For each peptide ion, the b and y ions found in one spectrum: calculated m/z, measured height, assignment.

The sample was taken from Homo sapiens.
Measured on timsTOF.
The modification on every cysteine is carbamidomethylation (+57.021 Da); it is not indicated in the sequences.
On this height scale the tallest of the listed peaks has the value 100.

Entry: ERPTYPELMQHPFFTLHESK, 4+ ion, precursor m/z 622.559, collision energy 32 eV
mass=1105.568, height=21 "y9" / mass=920.956, height=58 "y15²⁺" / mass=873.410, height=34 "b7" / mass=872.430, height=32 "y14²⁺" / mass=861.446, height=42 "y7" / mass=807.909, height=97 "y13²⁺"
mass=751.366, height=100 "y12²⁺" / mass=714.378, height=94 "y6" / mass=685.846, height=43 "y11²⁺" / mass=647.315, height=97 "b5" / mass=621.817, height=82 "y10²⁺" / mass=613.330, height=17 "y5"
mass=553.287, height=70 "y9²⁺" / mass=500.246, height=39 "y4" / mass=484.251, height=81 "b4" / mass=363.187, height=67 "y3"

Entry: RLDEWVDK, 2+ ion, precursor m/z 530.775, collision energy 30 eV
mass=914.437, height=34 "b7" / mass=799.410, height=44 "b6" / mass=791.357, height=45 "y6" / mass=700.341, height=52 "b5" / mass=676.330, height=12 "y5" / mass=547.287, height=86 "y4"
mass=514.262, height=100 "b4" / mass=361.208, height=73 "y3"

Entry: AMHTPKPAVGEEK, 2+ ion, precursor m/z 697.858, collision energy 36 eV
mass=1119.562, height=31 "b11" / mass=1055.573, height=100 "y10" / mass=954.525, height=34 "y9" / mass=857.473, height=74 "y8" / mass=834.429, height=25 "b8" / mass=729.378, height=42 "y7"
mass=462.219, height=49 "y4" / mass=441.191, height=63 "b4" / mass=340.144, height=61 "b3"